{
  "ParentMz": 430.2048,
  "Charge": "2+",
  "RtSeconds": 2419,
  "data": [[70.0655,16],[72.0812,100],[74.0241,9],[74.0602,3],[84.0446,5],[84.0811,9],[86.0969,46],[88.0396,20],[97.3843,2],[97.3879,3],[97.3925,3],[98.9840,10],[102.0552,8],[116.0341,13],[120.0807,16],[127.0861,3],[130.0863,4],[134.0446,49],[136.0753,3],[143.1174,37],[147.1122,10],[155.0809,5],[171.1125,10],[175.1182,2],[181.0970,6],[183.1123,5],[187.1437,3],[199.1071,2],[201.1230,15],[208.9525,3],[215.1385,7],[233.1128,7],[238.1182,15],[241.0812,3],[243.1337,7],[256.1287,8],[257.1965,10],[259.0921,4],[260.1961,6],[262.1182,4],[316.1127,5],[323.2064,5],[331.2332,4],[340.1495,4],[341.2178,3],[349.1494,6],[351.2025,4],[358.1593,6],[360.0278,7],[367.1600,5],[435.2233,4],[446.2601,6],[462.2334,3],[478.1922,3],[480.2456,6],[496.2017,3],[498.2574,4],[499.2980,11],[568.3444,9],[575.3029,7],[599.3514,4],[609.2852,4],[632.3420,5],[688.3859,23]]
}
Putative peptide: GPTIEEVD (0.99)
PTMs: none | Molecular formula: C36H58N8O16 | Explained intensity: 56% | Bond coverage: 5 of 7 | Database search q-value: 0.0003 | Order not fixed by the main ion series: G1-P2, I4-E5
Labelled peaks:
| m/z | ion |
|---|---|
| 70.07 | imm. P |
| 72.08 | imm. V |
| 74.06 | imm. T |
| 84.04 | imm. E-18 |
| 86.10 | imm. L/I |
| 88.04 | imm. D |
| 102.06 | imm. E |
| 116.03 | y1-18 |
| 127.09 | a2 |
| 134.04 | y1 |
| 155.08 | b2 |
| 181.10 | internal-PT-18 |
| 187.14 | internal-TI-28 |
| 199.11 | internal-PT |
| 215.14 | internal-TI |
| 233.11 | y2 |
| 238.12 | b3-18 |
| 241.08 | internal-EE-18 |
| 243.13 | internal-IE |
| 256.13 | b3 |
| 259.09 | internal-EE |
| 340.15 | internal-EEV-18 |
| 351.20 | b4-18 |
| 358.16 | internal-EEV |
| 480.25 | b5-18 |
| 498.26 | b5 |
| 609.29 | b6-18 |
Apparently also in the isolation window: AVLEDALK [z=2] - y1 147.11, b2 171.11, y2 260.20, y3 331.23, y4 446.26, y5 575.30, y6 688.39

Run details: Source species: Schistosoma mansoni. Dissected worm fragments were sonicated, denatured with RapiGest, reduced, alkylated and trypsin-digested; 700 ng of peptides per run were separated over a 90 min gradient on a Q Exactive HF in positive mode with Top16 DDA. Sample details: material: esophageal fragment of adult worm; time: adult, 45 days after mouse infection. For digestion, trypsin was used. The measurements were made on Q Exactive HF.